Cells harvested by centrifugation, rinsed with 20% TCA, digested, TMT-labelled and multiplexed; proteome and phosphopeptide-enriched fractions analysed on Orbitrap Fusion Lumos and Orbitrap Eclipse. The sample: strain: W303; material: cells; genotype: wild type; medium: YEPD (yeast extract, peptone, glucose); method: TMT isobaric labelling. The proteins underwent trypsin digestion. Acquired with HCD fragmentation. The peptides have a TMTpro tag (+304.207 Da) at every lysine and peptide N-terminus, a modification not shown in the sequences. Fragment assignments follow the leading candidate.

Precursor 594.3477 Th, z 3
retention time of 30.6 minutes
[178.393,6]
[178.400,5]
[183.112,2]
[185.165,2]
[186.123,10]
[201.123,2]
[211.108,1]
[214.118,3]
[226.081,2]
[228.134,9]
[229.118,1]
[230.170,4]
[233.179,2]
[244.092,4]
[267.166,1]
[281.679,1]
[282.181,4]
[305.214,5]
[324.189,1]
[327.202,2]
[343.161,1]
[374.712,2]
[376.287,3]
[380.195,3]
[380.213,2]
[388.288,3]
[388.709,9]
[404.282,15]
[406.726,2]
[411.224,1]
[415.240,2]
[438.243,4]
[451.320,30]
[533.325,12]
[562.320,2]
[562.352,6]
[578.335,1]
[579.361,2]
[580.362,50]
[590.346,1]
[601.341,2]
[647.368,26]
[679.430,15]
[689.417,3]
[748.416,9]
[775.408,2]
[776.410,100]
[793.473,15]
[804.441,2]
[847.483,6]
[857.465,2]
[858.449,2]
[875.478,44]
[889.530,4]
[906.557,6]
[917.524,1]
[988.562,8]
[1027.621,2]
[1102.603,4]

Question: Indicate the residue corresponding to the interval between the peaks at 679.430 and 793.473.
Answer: A gap of 114.043 fits asparagine (N), residue mass 114.043.

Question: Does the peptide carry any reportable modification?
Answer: Negative.

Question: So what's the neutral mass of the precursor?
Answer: The neutral mass is 1780.021 Da, from (m/z − 1.00728) × 3.

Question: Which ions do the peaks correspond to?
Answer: internal NV-CO = 186.123; internal EV-CO = 201.123; internal EV-H2O = 211.108; internal NV = 214.118; internal EN-H2O = 226.081; internal LN = 228.134; internal EV = 229.118; internal EN = 244.092; y2-H2O++ = 281.679; intact tag = 305.214; internal VLN = 327.202; internal NEV = 343.161; a1 = 376.287; b1 = 404.282; y1 = 451.320; b2 = 533.325; y2-H2O = 562.352; y2 = 580.362; b3 = 647.368; y3 = 679.430; a4 = 748.416; b4 = 776.410; y4 = 793.473; a5 = 847.483; b5-H2O = 857.465; b5-NH3 = 858.449; b5 = 875.478; y5-NH3 = 889.530; y5 = 906.557; b6 = 988.562; b7 = 1102.603

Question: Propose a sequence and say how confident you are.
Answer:
1. VENEVLNVEK: almost certain